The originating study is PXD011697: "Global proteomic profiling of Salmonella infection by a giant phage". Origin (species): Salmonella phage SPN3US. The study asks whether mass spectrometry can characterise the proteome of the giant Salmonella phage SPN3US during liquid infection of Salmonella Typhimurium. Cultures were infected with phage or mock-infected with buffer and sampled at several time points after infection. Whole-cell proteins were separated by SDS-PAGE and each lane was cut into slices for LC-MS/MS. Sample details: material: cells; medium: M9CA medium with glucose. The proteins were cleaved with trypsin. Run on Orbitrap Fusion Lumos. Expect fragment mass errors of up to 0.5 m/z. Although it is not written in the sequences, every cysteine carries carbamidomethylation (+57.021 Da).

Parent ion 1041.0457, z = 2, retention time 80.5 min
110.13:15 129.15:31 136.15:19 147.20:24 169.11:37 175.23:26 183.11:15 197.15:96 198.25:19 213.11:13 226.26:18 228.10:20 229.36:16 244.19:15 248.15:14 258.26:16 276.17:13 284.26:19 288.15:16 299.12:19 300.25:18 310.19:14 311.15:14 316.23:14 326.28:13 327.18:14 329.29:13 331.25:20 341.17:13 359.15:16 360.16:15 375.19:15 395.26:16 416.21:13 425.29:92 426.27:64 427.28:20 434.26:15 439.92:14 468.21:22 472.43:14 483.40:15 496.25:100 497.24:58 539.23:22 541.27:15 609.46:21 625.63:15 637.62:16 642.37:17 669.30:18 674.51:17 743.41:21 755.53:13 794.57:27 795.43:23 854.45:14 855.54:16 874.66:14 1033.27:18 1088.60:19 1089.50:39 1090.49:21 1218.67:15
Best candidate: [Delta:H(2)C(2)]-VAIDAINAAGAPHCFLSVTK 0.90
Theoretical neutral mass: 2080.0775 Da | Precursor mass error: -0.3 ppm | Backbone bonds with an ion: 11 of 19 | Measured neutral mass: 2080.077 Da
Peak annotations:
- y_1, 147.20
- y_2, 248.15
- y_4, 434.26
- y_7, 854.45
- y_9, 1088.60
- b_2, 197.15
- b_3, 310.19
- b_4, 425.29
- b_5, 496.25
- b_6, 609.46
- b_8, 794.57
- y_1-H2O, 129.15
- y_3-H2O, 329.29
- y_4-H2O, 416.21
- a_2, 169.11
- a_5, 468.21
- imm. H, 110.13